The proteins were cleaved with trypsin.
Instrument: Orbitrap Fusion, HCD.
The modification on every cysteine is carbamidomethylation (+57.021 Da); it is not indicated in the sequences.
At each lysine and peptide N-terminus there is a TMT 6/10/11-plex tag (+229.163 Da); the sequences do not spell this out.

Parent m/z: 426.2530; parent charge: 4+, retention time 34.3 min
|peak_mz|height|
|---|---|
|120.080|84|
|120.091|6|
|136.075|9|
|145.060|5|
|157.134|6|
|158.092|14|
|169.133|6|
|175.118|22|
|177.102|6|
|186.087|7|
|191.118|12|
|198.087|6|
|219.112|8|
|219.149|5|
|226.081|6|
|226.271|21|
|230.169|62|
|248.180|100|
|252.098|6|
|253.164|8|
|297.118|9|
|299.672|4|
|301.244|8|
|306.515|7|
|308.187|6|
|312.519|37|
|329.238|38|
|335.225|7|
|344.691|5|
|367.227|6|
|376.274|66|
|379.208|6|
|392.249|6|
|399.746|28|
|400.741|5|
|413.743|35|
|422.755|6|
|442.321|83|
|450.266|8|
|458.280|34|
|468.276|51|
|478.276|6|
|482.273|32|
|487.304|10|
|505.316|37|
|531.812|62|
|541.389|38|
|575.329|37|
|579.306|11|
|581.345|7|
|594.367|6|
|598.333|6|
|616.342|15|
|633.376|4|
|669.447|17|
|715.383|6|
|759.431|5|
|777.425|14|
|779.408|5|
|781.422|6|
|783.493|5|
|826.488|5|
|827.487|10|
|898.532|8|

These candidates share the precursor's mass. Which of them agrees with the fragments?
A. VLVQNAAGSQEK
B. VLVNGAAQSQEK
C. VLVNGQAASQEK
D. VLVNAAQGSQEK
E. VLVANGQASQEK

VLVQNAAGSQEK, option A. b and y ions with a match: 10 for A, 8 for B, 7 for C, 8 for D and 8 for E.

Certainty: 99%
Peaks accounted for:
- tag ion, 230.17
- y2++, 253.16
- a1+, 301.24
- y3-H2O++, 308.19
- b1+, 329.24
- y1+, 376.27
- b2+, 442.32
- y2-H2O+, 487.30
- y2+, 505.32
- b3+, 541.39
- y3-NH3+, 616.34
- y3+, 633.38
- b4+, 669.45
- y5+, 777.43
- b5+, 783.49